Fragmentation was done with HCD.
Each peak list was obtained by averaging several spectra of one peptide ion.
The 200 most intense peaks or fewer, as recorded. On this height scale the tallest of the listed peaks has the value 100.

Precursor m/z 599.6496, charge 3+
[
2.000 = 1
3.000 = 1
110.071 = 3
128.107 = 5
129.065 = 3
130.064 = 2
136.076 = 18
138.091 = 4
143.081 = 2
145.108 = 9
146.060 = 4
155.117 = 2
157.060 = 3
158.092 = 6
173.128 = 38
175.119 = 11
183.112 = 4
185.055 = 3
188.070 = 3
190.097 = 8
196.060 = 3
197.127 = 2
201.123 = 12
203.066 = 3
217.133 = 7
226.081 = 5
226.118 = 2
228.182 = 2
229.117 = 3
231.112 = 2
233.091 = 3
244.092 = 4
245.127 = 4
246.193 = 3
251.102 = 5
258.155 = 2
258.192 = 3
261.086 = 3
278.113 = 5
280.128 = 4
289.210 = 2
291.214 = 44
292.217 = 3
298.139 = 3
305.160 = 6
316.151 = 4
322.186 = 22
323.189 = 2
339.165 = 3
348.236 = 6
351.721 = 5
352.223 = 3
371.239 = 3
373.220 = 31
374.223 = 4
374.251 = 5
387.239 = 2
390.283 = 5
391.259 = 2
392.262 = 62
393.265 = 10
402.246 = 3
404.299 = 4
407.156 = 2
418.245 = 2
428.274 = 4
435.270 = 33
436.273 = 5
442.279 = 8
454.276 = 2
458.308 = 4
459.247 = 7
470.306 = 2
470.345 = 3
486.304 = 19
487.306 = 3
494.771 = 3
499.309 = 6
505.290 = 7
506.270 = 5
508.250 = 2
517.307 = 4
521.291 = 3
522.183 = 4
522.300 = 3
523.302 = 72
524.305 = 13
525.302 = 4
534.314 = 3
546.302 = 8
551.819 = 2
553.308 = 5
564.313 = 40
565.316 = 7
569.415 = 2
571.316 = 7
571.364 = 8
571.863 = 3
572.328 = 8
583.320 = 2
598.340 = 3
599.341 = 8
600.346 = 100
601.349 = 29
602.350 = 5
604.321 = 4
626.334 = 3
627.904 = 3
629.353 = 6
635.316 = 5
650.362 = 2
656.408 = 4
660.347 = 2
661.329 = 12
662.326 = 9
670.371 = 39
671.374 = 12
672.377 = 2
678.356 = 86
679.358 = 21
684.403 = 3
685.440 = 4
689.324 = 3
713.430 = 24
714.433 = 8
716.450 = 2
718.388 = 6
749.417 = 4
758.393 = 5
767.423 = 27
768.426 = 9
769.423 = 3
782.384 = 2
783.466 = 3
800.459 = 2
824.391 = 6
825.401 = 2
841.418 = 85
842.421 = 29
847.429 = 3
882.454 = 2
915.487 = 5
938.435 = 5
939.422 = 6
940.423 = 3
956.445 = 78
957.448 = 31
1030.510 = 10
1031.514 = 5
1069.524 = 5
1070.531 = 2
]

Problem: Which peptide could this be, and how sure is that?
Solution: [iTRAQ4plex]-LDINISDDPFMTK[iTRAQ4plex]
Confidence: 99%
Could also be: -

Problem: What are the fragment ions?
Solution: 145.11 is cleaved tag, 258.19 is b1, 291.21 is y1, 292.22 is y1 13C, 298.14 is int ISD-18, 316.15 is int ISD, 373.22 is b2, 374.22 is b2 13C, 374.25 is y2-18, 392.26 is y2, 393.27 is y2 13C, 458.31 is a3, 486.30 is b3, 487.31 is b3 13C, 505.29 is y3-18, 523.30 is y3, 524.31 is y3 13C, 525.30 is y3 13C2, 583.32 is b4-17, 670.37 is y4, 671.37 is y4 13C, 672.38 is y4 13C2, 685.44 is a5, 713.43 is b5, 714.43 is b5 13C, 749.42 is y5-18, 767.42 is y5, 768.43 is y5 13C, 769.42 is y5 13C2, 800.46 is b6, 882.45 is y6, 915.49 is b7, 1030.51 is b8, 1031.51 is b8 13C

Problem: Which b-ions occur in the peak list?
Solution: b1, b2, b3, b5, b6, b7 and b8.

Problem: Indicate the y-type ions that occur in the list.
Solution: y1, y2, y3, y4, y5 and y6.

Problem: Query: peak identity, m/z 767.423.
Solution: The peak at m/z 767.423 is assigned to y5, which represents the last 5 residues (PFMTK), charge 1+.